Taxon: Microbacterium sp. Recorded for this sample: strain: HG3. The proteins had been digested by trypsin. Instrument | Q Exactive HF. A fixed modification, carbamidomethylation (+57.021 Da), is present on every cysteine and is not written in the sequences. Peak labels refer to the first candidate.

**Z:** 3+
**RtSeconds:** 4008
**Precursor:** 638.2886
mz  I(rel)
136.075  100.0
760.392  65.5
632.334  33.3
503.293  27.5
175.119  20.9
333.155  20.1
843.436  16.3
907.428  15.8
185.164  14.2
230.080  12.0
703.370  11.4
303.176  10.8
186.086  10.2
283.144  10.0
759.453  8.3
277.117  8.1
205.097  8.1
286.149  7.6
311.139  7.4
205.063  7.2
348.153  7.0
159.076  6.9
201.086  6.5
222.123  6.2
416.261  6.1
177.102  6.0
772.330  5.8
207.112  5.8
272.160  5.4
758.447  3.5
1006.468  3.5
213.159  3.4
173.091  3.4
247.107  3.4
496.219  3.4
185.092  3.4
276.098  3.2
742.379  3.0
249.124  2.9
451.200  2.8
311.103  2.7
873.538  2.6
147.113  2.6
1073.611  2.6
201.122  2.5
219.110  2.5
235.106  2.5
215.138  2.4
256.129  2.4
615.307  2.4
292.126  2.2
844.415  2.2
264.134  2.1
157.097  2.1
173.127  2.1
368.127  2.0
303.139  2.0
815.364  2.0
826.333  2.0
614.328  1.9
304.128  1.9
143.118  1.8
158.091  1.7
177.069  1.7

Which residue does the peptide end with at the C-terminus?
Arginine (R).

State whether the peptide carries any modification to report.
Yes. Modification(s): oxidation on M9.

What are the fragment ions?
Imm-Y 136.075, y1-NH3 158.091, int EA-CO 173.091, int SI-CO 173.127, y1 175.119, int M(+15.99)G-CO 177.069, a2 177.102, int GQ 186.086, int EA 201.086, int SI 201.122, int M(+15.99)G 205.063, b2 205.097, int AY-CO 207.112, int AY 235.106, int FE-CO 249.124, int QY-CO 264.134, int M(+15.99)GA 276.098, int FE 277.117, int YF-CO 283.144, y2-NH3 286.149, int QY 292.126, y2 303.176, int YM(+15.99) 311.103, int YF 311.139, b3 333.155, int FEA 348.153, int YM(+15.99)G 368.127, y3 416.261, b4 496.219, y4 503.293, y5-H2O 614.328, y5-NH3 615.307, y5 632.334, y6 703.370, y7-H2O 742.379, y7 760.392, b6 772.330, b7-NH3 826.333, y8 907.428

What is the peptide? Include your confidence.
- FGQYFEAYM(+15.99)GAESIQR, confident